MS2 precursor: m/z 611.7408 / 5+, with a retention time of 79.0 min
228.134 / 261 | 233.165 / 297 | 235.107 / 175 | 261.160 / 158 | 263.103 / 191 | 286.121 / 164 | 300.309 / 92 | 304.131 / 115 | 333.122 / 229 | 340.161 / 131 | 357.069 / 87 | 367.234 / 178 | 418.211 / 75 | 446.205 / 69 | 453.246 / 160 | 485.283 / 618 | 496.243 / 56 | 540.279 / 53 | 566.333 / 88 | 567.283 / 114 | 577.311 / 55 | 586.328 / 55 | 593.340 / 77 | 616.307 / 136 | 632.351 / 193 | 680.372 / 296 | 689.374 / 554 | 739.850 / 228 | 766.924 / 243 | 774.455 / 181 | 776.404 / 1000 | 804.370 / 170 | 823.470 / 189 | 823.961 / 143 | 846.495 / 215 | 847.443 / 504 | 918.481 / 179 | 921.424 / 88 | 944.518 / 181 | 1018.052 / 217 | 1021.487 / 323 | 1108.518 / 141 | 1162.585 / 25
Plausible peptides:
1. NLPQNLLNIFNQIAEFEKEKGNKPKK - very likely
Modifications: none | Formula: C138H224N38O40 | Theoretical neutral mass: 3053.6662 Da | Error: +0.5 ppm | Matched intensity: 19% | Bond coverage: 8 of 25 | From protein: Tetratricopeptide repeat protein 14 (Ttc14, Q9CSP9) | Neutral mass: 3053.668 Da
Fragment matches: 680.372 (b6), 228.134 (b2), 766.924 (y13^2), 1018.052 (y17^2), 823.470 (y14^2), 944.518 (y16^2), 453.246 (b4), 567.283 (b5)

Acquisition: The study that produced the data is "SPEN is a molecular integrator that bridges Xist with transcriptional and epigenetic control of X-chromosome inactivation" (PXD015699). Source organism: Mus musculus. Conditions of this sample: material: nuclear extract; extract: GFP-trap immunoprecipitate. Protein digestion was performed with trypsin. Which instrument and fragmentation? Q Exactive HF-X and HCD.